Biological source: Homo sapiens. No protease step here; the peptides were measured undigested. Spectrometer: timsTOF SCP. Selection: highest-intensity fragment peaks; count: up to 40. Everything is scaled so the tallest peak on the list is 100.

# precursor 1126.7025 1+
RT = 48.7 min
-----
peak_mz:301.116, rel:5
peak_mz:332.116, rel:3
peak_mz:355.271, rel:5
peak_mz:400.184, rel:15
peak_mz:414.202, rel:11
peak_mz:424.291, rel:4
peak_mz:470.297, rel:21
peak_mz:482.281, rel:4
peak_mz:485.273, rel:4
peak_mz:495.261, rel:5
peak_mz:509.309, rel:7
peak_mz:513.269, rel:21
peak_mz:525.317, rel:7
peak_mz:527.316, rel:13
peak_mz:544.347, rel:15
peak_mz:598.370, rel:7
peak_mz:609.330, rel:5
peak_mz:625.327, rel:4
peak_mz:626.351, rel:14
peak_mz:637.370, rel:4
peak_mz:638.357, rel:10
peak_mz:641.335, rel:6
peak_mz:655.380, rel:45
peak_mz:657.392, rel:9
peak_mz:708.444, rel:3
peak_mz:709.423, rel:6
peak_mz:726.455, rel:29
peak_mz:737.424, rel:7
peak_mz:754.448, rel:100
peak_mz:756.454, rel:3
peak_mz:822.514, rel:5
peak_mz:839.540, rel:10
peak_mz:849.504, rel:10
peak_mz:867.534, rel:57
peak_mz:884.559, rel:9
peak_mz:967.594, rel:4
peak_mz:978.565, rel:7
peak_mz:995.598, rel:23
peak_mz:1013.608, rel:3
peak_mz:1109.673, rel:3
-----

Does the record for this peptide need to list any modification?
No, none.

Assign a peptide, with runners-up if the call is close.
KLIDGQVIQL
P(correct): 99%

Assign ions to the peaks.
657.392 y6; 355.271 b3 +KLI; 470.297 b4 +D; 527.316 b5 +G; 655.380 b6 +Q; 754.448 b7 +V; 867.534 b8 +I; 995.598 b9 +Q; 509.309 b5-H2O; 637.370 b6-H2O; 638.357 b6-NH3; 737.424 b7-NH3; 978.565 b9-NH3; 726.455 a7; 839.540 a8; 967.594 a9; 1109.673 prec-NH3; 301.116 DGQ internal; 400.184 DGQV internal; 414.202 IDGQ internal

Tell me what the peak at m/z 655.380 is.
The peak at m/z 655.380 comes from b6, that is, the first 6 residues (KLIDGQ), charge 1+.

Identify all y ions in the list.
y6.

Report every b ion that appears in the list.
b3, b4, b5, b6, b7, b8 and b9.

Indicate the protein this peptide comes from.
Zinc finger protein 143 (ZNF143, P52747), residues 71 to 80.